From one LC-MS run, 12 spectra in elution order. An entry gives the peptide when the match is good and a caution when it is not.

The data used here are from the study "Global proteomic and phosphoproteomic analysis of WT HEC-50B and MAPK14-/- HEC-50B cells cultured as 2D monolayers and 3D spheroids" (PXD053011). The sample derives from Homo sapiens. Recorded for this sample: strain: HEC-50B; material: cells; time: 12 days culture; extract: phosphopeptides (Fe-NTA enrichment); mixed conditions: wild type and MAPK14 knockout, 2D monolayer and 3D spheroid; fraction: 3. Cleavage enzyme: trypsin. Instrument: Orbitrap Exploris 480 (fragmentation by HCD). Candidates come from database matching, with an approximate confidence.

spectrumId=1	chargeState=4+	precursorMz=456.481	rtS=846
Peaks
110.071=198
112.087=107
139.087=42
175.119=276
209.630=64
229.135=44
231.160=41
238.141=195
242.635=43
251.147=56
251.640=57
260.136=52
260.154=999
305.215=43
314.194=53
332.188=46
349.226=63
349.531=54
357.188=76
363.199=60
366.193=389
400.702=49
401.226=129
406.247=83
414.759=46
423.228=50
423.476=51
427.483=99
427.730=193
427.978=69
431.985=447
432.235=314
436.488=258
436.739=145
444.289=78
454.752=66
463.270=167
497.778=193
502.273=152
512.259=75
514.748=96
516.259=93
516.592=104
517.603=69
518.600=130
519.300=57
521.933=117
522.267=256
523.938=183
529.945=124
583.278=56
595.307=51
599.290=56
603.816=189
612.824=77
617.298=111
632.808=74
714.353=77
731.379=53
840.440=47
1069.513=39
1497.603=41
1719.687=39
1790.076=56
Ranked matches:
1) [TMTpro]-RVHNNS[Phospho]PDTSRR (high, 99%)
Matched intensity: 61%
Residues whose order the peaks leave open: V2-H3, P7-D8, S10-R11
Fragment ions:
110.071,imm H
112.087,imm R-NH3
175.119,y1
209.630,y3^2+
231.160,b1^2+
251.147,y4-H2O^2+
251.640,y4-NH3^2+
260.154,y4^2+
305.215,tag ion
314.194,y2-NH3
349.226,b3^2+
357.188,y6-H2O^2+
366.193,y6^2+
400.702,y7-H3PO4^2+
401.226,y3-NH3
406.247,b4^2+
431.985,precursor-H3PO4^4+
432.235,precursor-H3PO4^4+ 13C
454.752,b5-NH3^2+
463.270,b5^2+
497.778,b6-H3PO4^2+
502.273,y4-NH3
514.748,y9-H3PO4^2+
519.300,y4
583.278,y10-H3PO4^2+
603.816,b8-H3PO4^2+
617.298,y5-NH3
632.808,y11-H3PO4^2+
714.353,y6-NH3
731.379,y6

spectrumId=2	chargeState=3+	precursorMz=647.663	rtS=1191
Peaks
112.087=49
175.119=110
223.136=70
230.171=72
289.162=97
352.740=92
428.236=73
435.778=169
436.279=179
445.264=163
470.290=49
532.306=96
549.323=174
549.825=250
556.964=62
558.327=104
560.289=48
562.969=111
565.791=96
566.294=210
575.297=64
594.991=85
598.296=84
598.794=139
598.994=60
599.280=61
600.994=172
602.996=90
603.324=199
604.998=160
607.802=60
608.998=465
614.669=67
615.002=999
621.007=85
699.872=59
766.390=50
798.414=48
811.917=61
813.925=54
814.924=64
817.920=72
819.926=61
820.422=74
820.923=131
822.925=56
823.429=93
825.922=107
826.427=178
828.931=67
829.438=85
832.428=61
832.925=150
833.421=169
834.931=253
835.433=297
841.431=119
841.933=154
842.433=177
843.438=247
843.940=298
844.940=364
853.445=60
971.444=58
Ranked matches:
1) [TMTpro]-K[TMTpro]S[Phospho]SSSSEDRNR (very low, 20%)
2) [TMTpro]-K[TMTpro]SSSSS[Phospho]EDRNR (very low, 20%)
3) [TMTpro]-K[TMTpro]SSS[Phospho]SSEDRNR (very low, 15%)
4) [TMTpro]-K[TMTpro]SSSS[Phospho]SEDRNR (very low, 15%)
The site of the modification is ambiguous.
Fragment ions for the leading candidate:
112.087,imm R-NH3
175.119,y1
223.136,y3^2+
289.162,y2
428.236,y3-NH3
445.264,y3
560.289,y4
615.002,precursor-H3PO4^3+
699.872,b8-H3PO4^2+

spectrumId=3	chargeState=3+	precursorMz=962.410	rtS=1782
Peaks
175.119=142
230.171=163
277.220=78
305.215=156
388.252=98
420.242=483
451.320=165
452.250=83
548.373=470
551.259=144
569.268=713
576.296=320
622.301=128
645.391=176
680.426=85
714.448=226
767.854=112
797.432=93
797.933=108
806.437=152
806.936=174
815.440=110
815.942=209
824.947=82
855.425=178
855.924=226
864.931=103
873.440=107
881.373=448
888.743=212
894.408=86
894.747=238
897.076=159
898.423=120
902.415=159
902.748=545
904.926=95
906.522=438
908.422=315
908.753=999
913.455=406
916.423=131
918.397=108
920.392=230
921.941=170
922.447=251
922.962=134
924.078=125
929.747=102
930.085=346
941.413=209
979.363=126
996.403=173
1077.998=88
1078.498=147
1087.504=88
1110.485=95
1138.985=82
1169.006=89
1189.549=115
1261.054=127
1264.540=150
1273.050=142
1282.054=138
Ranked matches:
1) [TMTpro]-M[Oxidation]GPSGGEGMEPERRDS[Phospho]QDGSSYR (low, 60%)
2) [TMTpro]-M[Oxidation]GPS[Phospho]GGEGMEPERRDSQDGSSYR (very low, 20%)
The site of the modification is ambiguous.
Fragment ions for the leading candidate:
175.119,y1
305.215,tag ion
452.250,b1
551.259,y5-H2O
569.268,y5
767.854,y13-H3PO4^2+
929.747,precursor-H3PO4^3+
996.403,y9-H3PO4
1189.549,b10-CH4SO

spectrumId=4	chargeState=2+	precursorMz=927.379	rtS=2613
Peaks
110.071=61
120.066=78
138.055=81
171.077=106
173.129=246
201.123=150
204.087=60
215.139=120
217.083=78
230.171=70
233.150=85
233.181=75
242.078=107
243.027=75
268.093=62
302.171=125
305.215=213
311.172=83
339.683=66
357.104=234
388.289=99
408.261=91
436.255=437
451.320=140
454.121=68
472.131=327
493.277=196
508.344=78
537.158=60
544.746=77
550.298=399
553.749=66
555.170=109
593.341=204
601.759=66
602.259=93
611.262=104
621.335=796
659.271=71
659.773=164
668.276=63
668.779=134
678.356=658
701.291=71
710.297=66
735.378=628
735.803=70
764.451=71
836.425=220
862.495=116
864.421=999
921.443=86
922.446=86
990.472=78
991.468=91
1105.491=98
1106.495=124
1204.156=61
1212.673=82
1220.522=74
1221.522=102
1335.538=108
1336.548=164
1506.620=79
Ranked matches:
1) [TMTpro]-MGGAGGEGS[Phospho]DDDTSLT (fairly high, 95%)
Matched intensity: 66%
Residues whose order the peaks leave open: S9-S14
Fragment ions:
120.066,y1
173.129,int. SL-CO
201.123,int. SL
215.139,y2-H2O
217.083,int. DT
233.150,y2
302.171,y3-H2O
305.215,tag ion
408.261,a1
436.255,b1
493.277,b2
550.298,b3
593.341,a4
621.335,b4
678.356,b5
735.378,b6
836.425,a7
864.421,b7
921.443,b8
922.446,b8 13C
990.472,b9-H3PO4
991.468,b9-H3PO4 13C
1105.491,b10-H3PO4
1106.495,b10-H3PO4 13C
1220.522,b11-H3PO4
1221.522,b11-H3PO4 13C
1335.538,b12-H3PO4
1336.548,b12-H3PO4 13C

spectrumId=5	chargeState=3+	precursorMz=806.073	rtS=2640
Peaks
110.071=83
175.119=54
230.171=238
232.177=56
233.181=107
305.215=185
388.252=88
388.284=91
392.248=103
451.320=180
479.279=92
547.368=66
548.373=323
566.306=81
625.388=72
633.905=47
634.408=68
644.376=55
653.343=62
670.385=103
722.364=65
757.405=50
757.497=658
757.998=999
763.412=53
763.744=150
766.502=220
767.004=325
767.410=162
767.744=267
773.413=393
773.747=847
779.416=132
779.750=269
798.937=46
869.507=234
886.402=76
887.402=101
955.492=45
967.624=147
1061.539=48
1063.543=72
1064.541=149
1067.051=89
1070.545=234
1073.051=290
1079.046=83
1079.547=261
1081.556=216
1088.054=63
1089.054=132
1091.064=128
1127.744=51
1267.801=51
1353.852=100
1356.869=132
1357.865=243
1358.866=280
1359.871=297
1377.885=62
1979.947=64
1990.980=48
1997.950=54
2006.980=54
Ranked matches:
1) [TMTpro]-SSSSS[Phospho]QESLNRPFSSK[TMTpro] (fairly high, 85%)
Matched intensity: 23%
Residues whose order the peaks leave open: Q6-E7, S8-R11, P12-F13
Fragment ions:
305.215,tag ion
392.248,b1
451.320,y1
479.279,b2
566.306,b3
625.388,y3
653.343,b4
670.385,y9^2+
722.364,b5-H3PO4
773.413,precursor-H3PO4^3+
773.747,precursor-H3PO4^3+ 13C
798.937,y11^2+
869.507,y5

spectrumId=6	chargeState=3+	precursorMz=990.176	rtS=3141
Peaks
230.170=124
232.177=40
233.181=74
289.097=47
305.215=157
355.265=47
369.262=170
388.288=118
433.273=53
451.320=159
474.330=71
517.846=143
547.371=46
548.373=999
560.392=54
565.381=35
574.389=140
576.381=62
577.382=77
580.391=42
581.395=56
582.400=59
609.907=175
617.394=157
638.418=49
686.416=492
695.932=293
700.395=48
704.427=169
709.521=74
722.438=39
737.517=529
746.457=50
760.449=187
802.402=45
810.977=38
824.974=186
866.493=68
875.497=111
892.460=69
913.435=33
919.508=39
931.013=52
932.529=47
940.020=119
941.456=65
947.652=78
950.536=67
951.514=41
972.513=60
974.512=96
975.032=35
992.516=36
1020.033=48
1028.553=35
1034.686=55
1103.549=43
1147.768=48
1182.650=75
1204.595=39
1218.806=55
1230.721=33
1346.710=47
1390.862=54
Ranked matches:
1) [TMTpro]-K[TMTpro]PLSLAGDEETEC[Carbamidomethyl]QSS[Phospho]PK[TMTpro] (high, 98%)
Matched intensity: 66%
Residues whose order the peaks leave open: P2-L3, S15-S16
Fragment ions:
289.097,int. C[Carbamidomethyl]Q
305.215,tag ion
369.262,b1^2+
451.320,y1
474.330,b3^2+
517.846,b4^2+
548.373,y2
565.381,b5-H2O^2+
574.389,b5^2+
609.907,b6^2+
617.394,y3-H3PO4
638.418,b7^2+
695.932,b8^2+
704.427,y4-H3PO4
709.521,a1
737.517,b1
760.449,b9^2+
802.402,y4
824.974,b10^2+
866.493,b11-H2O^2+
875.497,b11^2+
913.435,y5-NH3
931.013,b12-H2O^2+
940.020,b12^2+
947.652,b3
992.516,y6-H3PO4
1020.033,b13^2+
1034.686,b4
1147.768,b5
1218.806,b6
1390.862,b8

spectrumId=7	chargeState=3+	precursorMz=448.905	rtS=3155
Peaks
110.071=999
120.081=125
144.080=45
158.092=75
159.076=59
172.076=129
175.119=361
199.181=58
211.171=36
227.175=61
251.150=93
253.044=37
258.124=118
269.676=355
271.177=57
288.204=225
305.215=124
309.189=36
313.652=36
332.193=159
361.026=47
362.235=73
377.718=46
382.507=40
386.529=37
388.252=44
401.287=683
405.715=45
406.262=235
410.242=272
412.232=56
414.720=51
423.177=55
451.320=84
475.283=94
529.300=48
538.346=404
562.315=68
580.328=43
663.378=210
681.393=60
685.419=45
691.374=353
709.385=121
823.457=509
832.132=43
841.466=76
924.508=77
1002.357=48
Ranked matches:
1) [TMTpro]-TSS[Phospho]FHLLR (low, 60%)
2) [TMTpro]-TS[Phospho]SFHLLR (very low, 35%)
The site of the modification is ambiguous.
Fragment ions for the leading candidate:
110.071,imm H
120.081,imm F
158.092,y1-NH3
175.119,y1
199.181,int. LL-CO
227.175,int. LL
251.150,int. HL
269.676,y4^2+
271.177,y2-NH3
288.204,y2
305.215,tag ion
377.718,y6-H3PO4^2+
401.287,y3
406.262,b1
475.283,b2-H2O
538.346,y4
562.315,b3-H3PO4
685.419,y5
709.385,b4-H3PO4
841.466,y7-H3PO4

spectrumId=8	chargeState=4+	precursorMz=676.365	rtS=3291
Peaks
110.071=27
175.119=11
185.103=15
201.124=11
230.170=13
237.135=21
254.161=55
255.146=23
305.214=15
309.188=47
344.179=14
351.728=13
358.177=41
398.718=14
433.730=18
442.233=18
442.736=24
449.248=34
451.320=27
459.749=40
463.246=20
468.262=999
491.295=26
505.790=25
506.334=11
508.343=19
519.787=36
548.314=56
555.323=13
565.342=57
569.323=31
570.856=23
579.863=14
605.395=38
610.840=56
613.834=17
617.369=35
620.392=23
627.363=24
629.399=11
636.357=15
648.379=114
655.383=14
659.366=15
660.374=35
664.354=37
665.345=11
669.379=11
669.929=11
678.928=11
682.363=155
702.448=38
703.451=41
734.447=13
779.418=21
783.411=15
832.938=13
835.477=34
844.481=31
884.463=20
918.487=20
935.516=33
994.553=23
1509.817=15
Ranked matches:
1) [TMTpro]-SRS[Phospho]PLLVTVVESDPRPQGQPR (medium, 80%)
2) [TMTpro]-S[Phospho]RSPLLVTVVESDPRPQGQPR (very low, 15%)
The site of the modification is ambiguous.
Fragment ions for the leading candidate:
175.119,y1
201.124,int. VT
254.161,y2-H2O
255.146,y2-NH3
305.214,tag ion
309.188,b3-H3PO4^2+
358.177,b3^2+
459.749,y8-NH3^2+
463.246,b5^2+
468.262,y8^2+
519.787,b6^2+
569.323,b7^2+
570.856,b8-H3PO4^2+
610.840,b8-H2O^2+
617.369,b3-H3PO4
620.392,b9-H3PO4^2+
660.374,b9-H2O^2+
664.354,int. PRPQGQ
669.379,b9^2+
669.929,b10-H3PO4^2+
682.363,y6
734.447,b11-H3PO4^2+
783.411,y14^2+
832.938,y15^2+
835.477,b13-H3PO4^2+
884.463,b13^2+
918.487,y8-NH3
935.516,y8
994.553,y18^2+

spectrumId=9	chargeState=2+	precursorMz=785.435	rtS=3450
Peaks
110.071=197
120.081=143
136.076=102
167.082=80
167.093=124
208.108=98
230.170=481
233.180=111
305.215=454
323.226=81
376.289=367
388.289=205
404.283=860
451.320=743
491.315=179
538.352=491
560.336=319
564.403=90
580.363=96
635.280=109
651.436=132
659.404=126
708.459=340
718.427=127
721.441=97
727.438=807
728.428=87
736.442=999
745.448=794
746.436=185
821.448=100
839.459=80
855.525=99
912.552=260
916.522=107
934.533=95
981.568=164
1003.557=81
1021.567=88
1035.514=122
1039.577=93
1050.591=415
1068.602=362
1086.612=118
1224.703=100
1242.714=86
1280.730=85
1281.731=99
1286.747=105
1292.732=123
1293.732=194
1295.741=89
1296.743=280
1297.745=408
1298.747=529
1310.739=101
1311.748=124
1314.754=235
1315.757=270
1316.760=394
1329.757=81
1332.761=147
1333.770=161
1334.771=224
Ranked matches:
1) [TMTpro]-VSS[Phospho]GFGLSK[TMTpro] (fairly high, 90%)
Matched intensity: 41%
Residues whose order the peaks leave open: none
Fragment ions:
120.081,imm F
305.215,tag ion
376.289,a1
404.283,b1
451.320,y1
491.315,b2
538.352,y2
560.336,b3-H3PO4
651.436,y3
708.459,y4
736.442,precursor-H3PO4^2+
821.448,b6-H3PO4
855.525,y5
912.552,y6
934.533,b7-H3PO4
981.568,y7-H3PO4
1021.567,b8-H3PO4
1068.602,y8-H3PO4

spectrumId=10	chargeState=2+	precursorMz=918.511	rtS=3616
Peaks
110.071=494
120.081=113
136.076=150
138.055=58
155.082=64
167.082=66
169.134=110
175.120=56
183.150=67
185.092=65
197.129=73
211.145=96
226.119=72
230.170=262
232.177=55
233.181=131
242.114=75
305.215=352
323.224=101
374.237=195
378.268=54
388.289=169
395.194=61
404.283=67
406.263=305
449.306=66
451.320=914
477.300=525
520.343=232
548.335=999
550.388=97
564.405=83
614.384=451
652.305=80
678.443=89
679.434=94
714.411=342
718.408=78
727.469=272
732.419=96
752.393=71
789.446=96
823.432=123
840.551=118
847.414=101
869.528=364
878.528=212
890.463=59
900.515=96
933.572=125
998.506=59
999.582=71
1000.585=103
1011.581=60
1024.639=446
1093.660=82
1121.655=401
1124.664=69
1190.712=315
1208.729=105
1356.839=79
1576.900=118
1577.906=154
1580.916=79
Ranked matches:
1) [TMTpro]-TAAPS[Phospho]PSLLYK[TMTpro] (high, 98%)
Matched intensity: 56%
Residues whose order the peaks leave open: P4-S5, P6-S7
Fragment ions:
136.076,imm Y
167.082,int. PS-H2O
185.092,int. PS
305.215,tag ion
378.268,a1
406.263,b1
449.306,a2
451.320,y1
477.300,b2
520.343,a3
548.335,b3
614.384,y2
714.411,b5-H3PO4
727.469,y3
840.551,y4
869.528,precursor-H3PO4^2+
1011.581,b8-H3PO4
1024.639,y6
1093.660,y7-H3PO4
1124.664,b9-H3PO4
1190.712,y8-H3PO4

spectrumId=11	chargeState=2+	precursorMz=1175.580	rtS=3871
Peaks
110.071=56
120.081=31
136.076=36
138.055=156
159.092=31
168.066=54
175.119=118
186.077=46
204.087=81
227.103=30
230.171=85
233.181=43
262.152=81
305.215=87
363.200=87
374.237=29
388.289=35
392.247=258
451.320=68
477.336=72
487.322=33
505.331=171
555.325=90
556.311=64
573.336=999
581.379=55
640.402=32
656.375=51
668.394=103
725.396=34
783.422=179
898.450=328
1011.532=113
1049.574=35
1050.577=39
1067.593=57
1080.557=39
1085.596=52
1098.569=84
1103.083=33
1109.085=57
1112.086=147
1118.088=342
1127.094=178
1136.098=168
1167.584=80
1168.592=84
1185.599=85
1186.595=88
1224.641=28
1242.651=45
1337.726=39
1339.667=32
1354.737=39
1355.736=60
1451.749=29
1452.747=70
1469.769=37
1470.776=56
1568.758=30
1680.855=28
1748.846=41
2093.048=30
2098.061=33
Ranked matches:
1) [TMTpro]-SIYDDISSPGLGST[Phospho]PLTSR (fairly high, 95%)
Matched intensity: 63%
Residues whose order the peaks leave open: P9-G10, G12-T14, P15-L16
Fragment ions:
136.076,imm Y
175.119,y1
262.152,y2
305.215,tag ion
363.200,y3
392.247,b1
477.336,a2
487.322,b2-H2O
505.331,b2
555.325,y5-H2O
556.311,y5-NH3
573.336,y5
640.402,a3
656.375,y6-H3PO4
668.394,b3
783.422,b4
898.450,b5
1011.532,b6
1067.593,y11-H3PO4
1080.557,b7-H2O
1098.569,b7
1167.584,b8-H2O
1168.592,b8-H2O 13C
1185.599,b8
1186.595,b8 13C
1339.667,b10
1354.737,y14-H3PO4
1355.736,y14-H3PO4 13C
1452.747,b11
1469.769,y15-H3PO4
1470.776,y15-H3PO4 13C

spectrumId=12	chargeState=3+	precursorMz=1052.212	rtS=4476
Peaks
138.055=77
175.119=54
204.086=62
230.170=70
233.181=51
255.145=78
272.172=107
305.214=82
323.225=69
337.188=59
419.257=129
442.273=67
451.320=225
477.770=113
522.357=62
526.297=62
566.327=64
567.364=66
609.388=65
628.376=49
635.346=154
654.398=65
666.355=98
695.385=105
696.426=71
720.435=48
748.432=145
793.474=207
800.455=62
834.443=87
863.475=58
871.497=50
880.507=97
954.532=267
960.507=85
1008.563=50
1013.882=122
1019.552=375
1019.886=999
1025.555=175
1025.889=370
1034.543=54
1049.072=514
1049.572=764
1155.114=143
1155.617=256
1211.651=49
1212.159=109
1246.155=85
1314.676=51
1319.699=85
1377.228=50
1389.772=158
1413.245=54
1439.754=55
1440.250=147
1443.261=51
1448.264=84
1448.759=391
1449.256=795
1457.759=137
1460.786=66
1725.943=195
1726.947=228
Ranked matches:
1) [TMTpro]-NFS[Phospho]LPDSGARPPAAPPLQNWSPVVPR (high, 99%)
Matched intensity: 58%
Residues whose order the peaks leave open: P5-D6, S7-R10, P11-A13, P15-Q18, N19-W20, P22-V24
Fragment ions:
175.119,y1
255.145,y2-NH3
272.172,y2
305.214,tag ion
337.188,int. PPAA
419.257,b1
566.327,b2
567.364,y5
635.346,b3-H3PO4
654.398,y6
666.355,b10-H3PO4^2+
695.385,y12^2+
748.432,b4-H3PO4
834.443,b14-H3PO4^2+
863.475,y16^2+
954.532,y8
960.507,b6-H3PO4
1019.552,precursor-H3PO4^3+
1019.886,precursor-H3PO4^3+ 13C
1049.072,y20^2+
1049.572,y20^2+ 13C
1155.114,y22^2+
1155.617,y22^2+ 13C
1211.651,y23^2+
1212.159,y23^2+ 13C
1246.155,y24-H3PO4^2+
1319.699,y25-H3PO4^2+
1389.772,y12
1460.786,y13
1725.943,y16
1726.947,y16 13C